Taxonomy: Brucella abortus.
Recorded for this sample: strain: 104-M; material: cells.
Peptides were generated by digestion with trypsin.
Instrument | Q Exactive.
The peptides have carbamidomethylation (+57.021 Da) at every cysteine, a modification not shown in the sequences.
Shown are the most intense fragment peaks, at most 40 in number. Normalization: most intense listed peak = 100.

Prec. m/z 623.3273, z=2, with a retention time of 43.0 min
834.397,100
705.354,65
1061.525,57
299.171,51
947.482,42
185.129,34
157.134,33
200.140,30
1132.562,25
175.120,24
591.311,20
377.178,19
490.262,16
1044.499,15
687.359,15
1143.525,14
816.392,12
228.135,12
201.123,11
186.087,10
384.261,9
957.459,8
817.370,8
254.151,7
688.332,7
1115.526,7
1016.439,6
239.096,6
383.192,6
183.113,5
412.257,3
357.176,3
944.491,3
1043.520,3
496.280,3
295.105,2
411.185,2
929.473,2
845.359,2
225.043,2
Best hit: LANLENTLSDR - near certain
PTMs: none; Calculated mass: 1244.6361 Da; Precursor mass error: +3.2 ppm; Matched intensity: 89%; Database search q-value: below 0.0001; From protein: Kinesin (BruAb1_1029, Q57DA5); Position in protein: 471-481
Annotation: 157.13 -> a(2)+ | 175.12 -> y(1)+ | 183.11 -> int(LS-H2O) | 185.13 -> b(2)+ | 186.09 -> int(AN) | 200.14 -> int(NL-CO) | 201.12 -> int(LS) | 228.14 -> int(NL) | 299.17 -> b(3)+ | 357.18 -> int(NLE) | 377.18 -> y(3)+ | 384.26 -> a(4)+ | 412.26 -> b(4)+ | 490.26 -> y(4)+ | 591.31 -> y(5)+ | 688.33 -> y(6)-NH3+ | 705.35 -> y(6)+ | 816.39 -> y(7)-H2O+ | 817.37 -> y(7)-NH3+ | 834.40 -> y(7)+ | 929.47 -> y(8)-H2O+ | 947.48 -> y(8)+ | 1043.52 -> y(9)-H2O+ | 1044.50 -> y(9)-NH3+ | 1061.53 -> y(9)+ | 1115.53 -> y(10)-NH3+ | 1132.56 -> y(10)+